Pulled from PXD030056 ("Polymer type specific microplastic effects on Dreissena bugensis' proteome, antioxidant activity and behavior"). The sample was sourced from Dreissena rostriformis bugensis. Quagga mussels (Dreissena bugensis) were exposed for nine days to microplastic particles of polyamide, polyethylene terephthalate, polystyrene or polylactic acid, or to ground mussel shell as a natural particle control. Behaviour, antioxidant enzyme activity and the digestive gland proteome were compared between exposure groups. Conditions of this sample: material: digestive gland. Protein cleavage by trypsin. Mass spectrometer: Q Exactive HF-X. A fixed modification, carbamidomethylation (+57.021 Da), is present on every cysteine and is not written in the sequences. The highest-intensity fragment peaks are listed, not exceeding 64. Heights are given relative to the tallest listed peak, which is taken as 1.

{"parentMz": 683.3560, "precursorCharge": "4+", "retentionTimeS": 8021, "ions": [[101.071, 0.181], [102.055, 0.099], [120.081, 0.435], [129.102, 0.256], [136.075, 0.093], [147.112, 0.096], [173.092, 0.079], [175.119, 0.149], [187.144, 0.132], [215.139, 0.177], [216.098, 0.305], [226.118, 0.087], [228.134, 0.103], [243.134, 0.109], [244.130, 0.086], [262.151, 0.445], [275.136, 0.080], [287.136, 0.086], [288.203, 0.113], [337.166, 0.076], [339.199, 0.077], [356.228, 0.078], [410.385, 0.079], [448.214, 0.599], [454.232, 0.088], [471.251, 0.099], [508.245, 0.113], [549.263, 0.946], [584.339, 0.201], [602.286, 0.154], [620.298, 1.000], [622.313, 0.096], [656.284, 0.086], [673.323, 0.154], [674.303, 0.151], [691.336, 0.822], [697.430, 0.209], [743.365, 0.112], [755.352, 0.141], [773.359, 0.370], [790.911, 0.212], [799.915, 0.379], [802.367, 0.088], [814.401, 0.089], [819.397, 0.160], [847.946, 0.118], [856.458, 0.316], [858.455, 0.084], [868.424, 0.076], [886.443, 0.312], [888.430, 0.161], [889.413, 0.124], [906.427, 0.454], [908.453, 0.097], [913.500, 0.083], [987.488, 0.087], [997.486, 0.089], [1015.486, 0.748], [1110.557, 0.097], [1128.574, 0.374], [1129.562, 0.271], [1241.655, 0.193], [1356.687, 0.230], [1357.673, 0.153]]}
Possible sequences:
  EICRDVLEILDKNLISQAATGESR	99%
Bonds covered: 17 of 23
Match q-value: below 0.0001
Observed mass: 2729.395 Da
Stretches of unproven order: E1-I2, C3-V6, K12-N13, G21-E22
Labelled peaks:
- 175.119: y1+
- 262.151: y2+
- 448.214: y4+
- 549.263: y5+
- 275.136: y5++
- 620.298: y6+
- 691.336: y7+
- 819.397: y8+
- 906.427: y9+
- 243.134: b2+
- 773.359: b6+
- 886.443: b7+
- 1015.486: b8+
- 508.245: b8++
- 1128.574: b9+
- 1241.655: b10+
- 1356.687: b11+
- 799.915: b13++
- 856.458: b14++
- 216.098: y4-NH3++
- 602.286: y6-H2O+
- 673.323: y7-H2O+
- 337.166: y7-H2O++
- 802.367: y8-NH3+
- 889.413: y9-NH3+
- 656.284: b5-H2O+
- 755.352: b6-H2O+
- 868.424: b7-H2O+
- 997.486: b8-H2O+
- 1110.557: b9-H2O+
- 790.911: b13-H2O++
- 847.946: b14-NH3++
- 102.055: a1+
- 215.139: a2+
- 858.455: a7+
- 987.488: a8+
- 173.092: internal AT
- 228.134: internal NL
- 244.130: internal DK
- 287.136: internal SQA
- 356.228: internal KNL
- 101.071: Imm-Q